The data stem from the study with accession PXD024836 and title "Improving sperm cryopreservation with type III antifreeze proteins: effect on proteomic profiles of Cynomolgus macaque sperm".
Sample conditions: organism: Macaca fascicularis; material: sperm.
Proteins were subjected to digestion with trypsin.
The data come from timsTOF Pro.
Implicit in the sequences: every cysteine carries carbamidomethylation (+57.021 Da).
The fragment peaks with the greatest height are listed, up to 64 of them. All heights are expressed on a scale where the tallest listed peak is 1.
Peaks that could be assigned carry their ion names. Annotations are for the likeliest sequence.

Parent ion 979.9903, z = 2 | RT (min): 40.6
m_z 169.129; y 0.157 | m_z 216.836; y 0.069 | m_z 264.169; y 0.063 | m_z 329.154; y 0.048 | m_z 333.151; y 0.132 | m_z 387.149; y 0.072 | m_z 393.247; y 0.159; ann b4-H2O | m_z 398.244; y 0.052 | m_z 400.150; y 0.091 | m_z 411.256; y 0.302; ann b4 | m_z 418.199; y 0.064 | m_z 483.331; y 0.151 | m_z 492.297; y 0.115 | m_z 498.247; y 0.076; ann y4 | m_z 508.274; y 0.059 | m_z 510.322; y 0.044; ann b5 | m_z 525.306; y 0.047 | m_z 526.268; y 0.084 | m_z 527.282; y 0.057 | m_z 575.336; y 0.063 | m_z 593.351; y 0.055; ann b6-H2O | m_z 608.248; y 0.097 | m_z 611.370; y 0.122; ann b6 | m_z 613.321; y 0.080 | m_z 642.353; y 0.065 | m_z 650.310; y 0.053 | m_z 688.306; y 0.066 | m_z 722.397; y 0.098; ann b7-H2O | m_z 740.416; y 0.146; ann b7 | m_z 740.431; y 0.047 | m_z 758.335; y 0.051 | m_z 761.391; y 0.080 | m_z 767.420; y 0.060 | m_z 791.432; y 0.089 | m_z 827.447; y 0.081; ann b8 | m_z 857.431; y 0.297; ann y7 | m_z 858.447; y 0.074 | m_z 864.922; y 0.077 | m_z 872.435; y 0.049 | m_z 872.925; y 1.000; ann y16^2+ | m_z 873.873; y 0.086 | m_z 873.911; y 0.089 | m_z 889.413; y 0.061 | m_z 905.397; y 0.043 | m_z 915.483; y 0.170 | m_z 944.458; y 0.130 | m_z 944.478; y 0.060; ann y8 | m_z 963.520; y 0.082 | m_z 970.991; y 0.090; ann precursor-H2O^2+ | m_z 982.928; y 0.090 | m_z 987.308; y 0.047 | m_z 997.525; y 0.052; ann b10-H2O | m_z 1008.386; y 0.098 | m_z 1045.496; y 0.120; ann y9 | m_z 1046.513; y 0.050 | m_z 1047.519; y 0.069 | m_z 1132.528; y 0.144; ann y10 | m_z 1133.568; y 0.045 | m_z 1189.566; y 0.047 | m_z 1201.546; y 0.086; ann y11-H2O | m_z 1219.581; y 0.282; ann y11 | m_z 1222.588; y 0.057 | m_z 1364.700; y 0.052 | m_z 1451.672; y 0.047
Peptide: TLPVVTESSTSPYVTSYK
Posterior probability: 0.99
Other contenders: none
PTMs: none | Chemical formula: C88H139N19O31 | Calculated monoisotopic mass: 1957.9884 Da | Residues the ladder does not order: T1-L2, P3-V4, P12-V14, T15-K18